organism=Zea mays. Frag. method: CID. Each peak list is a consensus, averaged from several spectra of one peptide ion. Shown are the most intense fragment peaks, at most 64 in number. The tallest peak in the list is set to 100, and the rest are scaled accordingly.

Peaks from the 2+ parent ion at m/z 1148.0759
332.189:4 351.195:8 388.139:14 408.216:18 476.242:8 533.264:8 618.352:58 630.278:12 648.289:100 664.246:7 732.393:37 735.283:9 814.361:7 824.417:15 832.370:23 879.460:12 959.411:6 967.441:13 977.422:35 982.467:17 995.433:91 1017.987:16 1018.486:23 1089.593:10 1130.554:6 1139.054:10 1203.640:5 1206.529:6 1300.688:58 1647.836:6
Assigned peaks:
332.19,b3
351.20,y3
408.22,y4
476.24,b5
533.26,b6
618.35,y6
630.28,b7-18
648.29,b7
732.39,y7
814.36,b9-18
824.42,y16(2+)
832.37,b9
879.46,y8
967.44,a10
977.42,b10-18
982.47,y20(2+)
995.43,b10
1017.99,y21(2+)
1018.49,y21(2+) 13C
1089.59,y10
1139.05,precursor-18(2+)
1203.64,y12
1206.53,b13
1300.69,y13
1647.84,y16
Candidate peptides:
  FLAGSGDPSYPGGPLFNPLGFGK (very strong)
Chemical formula: C109H155N25O30
Monoisotopic mass: 2294.1372 Da
Matched intensity: 94%
Bonds covered: 14 of 22
Residues whose order the peaks leave open: F1-L2, G4-S5, P8-S9, P14-L15, P18-L19, F21-K23